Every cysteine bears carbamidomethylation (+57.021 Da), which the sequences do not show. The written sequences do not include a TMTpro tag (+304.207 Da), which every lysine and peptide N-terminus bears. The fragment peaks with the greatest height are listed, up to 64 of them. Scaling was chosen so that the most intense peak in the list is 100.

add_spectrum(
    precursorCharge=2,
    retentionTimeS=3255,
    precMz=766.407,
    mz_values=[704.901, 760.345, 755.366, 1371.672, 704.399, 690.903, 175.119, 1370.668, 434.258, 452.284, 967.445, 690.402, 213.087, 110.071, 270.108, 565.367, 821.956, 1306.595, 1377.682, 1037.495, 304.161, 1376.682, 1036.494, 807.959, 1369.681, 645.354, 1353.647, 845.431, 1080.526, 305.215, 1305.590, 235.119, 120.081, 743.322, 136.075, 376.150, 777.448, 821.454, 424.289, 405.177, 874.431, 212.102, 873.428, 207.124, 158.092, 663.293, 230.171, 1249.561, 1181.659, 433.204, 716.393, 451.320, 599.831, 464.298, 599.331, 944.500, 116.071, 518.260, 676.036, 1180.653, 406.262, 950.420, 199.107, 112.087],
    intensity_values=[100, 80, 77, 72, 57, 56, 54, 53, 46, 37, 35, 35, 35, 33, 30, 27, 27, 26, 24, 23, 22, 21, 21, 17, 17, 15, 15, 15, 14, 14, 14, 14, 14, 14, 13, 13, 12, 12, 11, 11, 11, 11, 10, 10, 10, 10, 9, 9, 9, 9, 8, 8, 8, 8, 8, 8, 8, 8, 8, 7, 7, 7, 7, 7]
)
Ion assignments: 175.119 is y1; 755.366 is y7; 967.445 is y9; 1080.526 is y10; 452.284 is b1; 565.367 is b2; 777.448 is b4; 158.092 is y1-NH3; 950.420 is y9-NH3; 424.289 is a1; 112.087 is R-NH3 immonium; 120.081 is F immonium; 305.215 is tag ion
Assignment: FLPDSTGSFTR
Certainty: 0.70
Not ruled out: something unlisted (prob. 0.30)

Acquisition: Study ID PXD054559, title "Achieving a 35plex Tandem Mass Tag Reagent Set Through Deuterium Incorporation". The biological source of the sample is Homo sapiens. Conditions of this sample: material: cells. The digesting enzyme was trypsin. Fragment ions were generated by HCD.